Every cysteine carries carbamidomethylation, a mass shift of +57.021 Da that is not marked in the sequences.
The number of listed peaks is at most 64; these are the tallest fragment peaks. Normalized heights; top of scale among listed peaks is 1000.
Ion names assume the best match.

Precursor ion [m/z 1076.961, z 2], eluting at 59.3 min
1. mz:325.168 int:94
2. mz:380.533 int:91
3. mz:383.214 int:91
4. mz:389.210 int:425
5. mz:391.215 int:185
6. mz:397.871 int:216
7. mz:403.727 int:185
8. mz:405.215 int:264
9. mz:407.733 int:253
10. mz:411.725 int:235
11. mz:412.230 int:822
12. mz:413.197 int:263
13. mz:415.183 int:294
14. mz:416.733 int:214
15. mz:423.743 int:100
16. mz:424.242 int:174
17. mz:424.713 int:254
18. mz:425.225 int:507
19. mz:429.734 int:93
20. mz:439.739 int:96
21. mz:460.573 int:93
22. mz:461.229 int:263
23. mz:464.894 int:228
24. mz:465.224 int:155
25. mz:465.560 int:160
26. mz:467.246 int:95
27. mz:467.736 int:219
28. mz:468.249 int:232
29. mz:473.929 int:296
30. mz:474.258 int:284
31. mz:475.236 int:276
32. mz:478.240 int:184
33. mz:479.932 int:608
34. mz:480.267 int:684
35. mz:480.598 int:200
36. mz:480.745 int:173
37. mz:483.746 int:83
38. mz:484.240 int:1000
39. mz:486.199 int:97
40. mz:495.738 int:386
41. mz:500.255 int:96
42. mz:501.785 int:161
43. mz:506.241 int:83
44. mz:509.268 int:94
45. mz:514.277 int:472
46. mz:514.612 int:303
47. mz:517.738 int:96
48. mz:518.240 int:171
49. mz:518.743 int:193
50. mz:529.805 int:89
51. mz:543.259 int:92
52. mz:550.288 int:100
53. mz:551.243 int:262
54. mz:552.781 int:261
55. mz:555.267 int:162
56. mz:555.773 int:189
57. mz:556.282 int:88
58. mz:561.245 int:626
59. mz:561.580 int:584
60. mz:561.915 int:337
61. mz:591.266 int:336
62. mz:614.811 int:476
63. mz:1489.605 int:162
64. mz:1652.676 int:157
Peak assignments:
* 1489.605 = y15+
* 1652.676 = y16+
What it could be:
#1 MGQAIYGQQQGGDNDGGAEEK	0.60

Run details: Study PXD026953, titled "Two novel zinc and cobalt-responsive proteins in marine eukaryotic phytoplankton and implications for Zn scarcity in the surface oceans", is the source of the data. Conditions of this sample: organism: Thalassiosira pseudonana; strain: CCMP1335; material: whole cells; treatment: zinc added (no cobalt); time: log phase; medium: EDTA-buffered trace metal seawater medium. Cleavage enzyme: trypsin. MS/MS acquired on Q Exactive.